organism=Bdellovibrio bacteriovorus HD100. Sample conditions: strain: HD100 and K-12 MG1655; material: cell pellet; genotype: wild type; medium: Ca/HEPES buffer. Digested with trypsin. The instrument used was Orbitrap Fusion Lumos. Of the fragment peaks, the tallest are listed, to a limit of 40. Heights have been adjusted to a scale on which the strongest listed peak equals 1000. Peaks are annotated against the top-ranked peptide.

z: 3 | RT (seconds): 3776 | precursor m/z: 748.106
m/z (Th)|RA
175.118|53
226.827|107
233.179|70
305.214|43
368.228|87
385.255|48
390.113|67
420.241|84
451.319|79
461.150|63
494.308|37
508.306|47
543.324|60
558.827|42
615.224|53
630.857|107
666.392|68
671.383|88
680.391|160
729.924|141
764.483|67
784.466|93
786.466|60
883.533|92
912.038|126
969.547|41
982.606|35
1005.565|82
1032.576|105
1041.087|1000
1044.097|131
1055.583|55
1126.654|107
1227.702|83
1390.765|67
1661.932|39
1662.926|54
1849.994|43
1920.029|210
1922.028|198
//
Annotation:
y1+	175.118
cleaved tag	305.214
y3-NH3+	368.228
y3+	385.255
b1+	420.241
b3++	508.306
y5+	543.324
b4++	558.827
b6++	630.857
y6+	671.383
b7++	680.391
b8++	729.924
y7+	784.466
b9++	786.466
y8+	883.533
y14++	912.038
b13-NH3++	969.547
y9+	982.606
y11+	1126.654
y12+	1227.702
y13+	1390.765
Putative IDs:
1. [TMTpro]-DK[TMTpro]YTGSVVLQSAPLR: 0.99
PTMs: a TMTpro tag on the N-terminus and a TMTpro tag on K2; Chemical formula: C88[13C]14H170N22[15N]4O29; Monoisotopic mass: 2241.2978 Da; Intensity explained: 40%; Cleavages seen: 11 of 14; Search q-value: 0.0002; From protein: D-alanyl-D-alanine carboxypeptidase (Bd0816, Q6MPN2); Protein's organism: Bdellovibrio bacteriovorus; Precursor neutral mass: 2241.296 Da; Order taken from the database: G5-S6, S11-A12, P13-L14